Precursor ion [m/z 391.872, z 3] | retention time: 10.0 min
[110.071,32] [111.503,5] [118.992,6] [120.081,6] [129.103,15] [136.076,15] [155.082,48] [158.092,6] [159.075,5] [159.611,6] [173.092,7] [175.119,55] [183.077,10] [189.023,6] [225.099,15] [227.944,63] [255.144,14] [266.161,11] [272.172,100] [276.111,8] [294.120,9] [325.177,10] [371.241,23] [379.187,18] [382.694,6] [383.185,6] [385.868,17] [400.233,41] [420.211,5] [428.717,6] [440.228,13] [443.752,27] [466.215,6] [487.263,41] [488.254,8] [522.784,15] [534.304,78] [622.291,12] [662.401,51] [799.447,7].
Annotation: imm H at 110.07 | imm Y at 136.08 | y1-NH3 at 158.09 | int(AS) at 159.08 | a2 at 173.09 | y1 at 175.12 | b2-H2O at 183.08 | int(SH) at 225.10 | y2-NH3 at 255.14 | int(HK) at 266.16 | y2 at 272.17 | y8^3 at 325.18 | y3 at 371.24 | precursor-H2O^3 at 385.87 | y6^2 at 400.23 | int(SSHK) at 440.23 | y7^2 at 443.75 | y8^2 at 487.26 | y9^2 at 522.78 | y4 at 534.30 | b6-H2O at 622.29 | y5 at 662.40
Suggested sequence: EASSHKYVPR (confidence 99%)
Mods: none
Molecular formula: C51H80N16O16
Calculated monoisotopic mass: 1172.5938 Da
Matched intensity: 72%
From protein: Tubulin beta-3 chain (Tubb3, Q9ERD7)
Residues: 53-62
Protein's organism: Mus musculus
Precursor neutral mass: 1172.594 Da
Cleavage: one end was not made by the enzyme

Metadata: The study covers Mus musculus and Heterocephalus glaber. Recorded for this sample: extract: in-gel tryptic digest. Digest: trypsin. Run on Orbitrap Exploris 480, fragmented with HCD.